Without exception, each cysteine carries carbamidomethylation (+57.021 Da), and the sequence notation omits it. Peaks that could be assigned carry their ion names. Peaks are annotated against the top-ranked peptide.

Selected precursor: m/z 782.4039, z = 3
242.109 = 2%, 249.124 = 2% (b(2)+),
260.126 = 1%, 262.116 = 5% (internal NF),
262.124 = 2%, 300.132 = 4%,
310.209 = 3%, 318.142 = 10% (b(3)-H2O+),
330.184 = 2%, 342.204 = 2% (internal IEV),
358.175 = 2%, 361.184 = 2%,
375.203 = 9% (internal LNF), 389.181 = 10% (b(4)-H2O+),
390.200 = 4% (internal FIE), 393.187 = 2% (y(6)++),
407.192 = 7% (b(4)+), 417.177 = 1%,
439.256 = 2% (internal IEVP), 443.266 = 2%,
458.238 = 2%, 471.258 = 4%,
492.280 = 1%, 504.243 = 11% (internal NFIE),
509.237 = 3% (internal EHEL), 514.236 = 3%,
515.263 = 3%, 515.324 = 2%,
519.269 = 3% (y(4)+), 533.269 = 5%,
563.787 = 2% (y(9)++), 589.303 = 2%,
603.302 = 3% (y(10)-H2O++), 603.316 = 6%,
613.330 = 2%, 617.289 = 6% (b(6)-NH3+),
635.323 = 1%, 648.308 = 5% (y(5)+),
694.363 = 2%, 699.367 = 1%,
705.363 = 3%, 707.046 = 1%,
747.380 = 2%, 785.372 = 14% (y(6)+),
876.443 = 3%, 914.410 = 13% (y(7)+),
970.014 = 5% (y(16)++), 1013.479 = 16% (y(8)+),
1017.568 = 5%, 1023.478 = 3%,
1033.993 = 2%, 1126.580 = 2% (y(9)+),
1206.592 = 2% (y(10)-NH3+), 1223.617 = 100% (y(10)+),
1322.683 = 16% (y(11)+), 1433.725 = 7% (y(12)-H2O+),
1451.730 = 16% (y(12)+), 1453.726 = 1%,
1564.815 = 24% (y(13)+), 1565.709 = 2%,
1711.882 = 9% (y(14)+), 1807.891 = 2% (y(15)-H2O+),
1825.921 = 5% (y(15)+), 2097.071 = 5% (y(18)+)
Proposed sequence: FTSALNFIEVPLVEHELCAR (confidence 99%)
Mods: only the fixed ones; Chemical formula: C106H165N27O31S; Mass error: +0.6 ppm; Share of listed intensity explained: 81%; Cleavages seen: 14 of 19; Observed mass: 2344.190 Da; Residues whose order the peaks leave open: F1-T2, S3-A4, L17-R20

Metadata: The proteins were cleaved with trypsin. Source instrument: timsTOF Pro.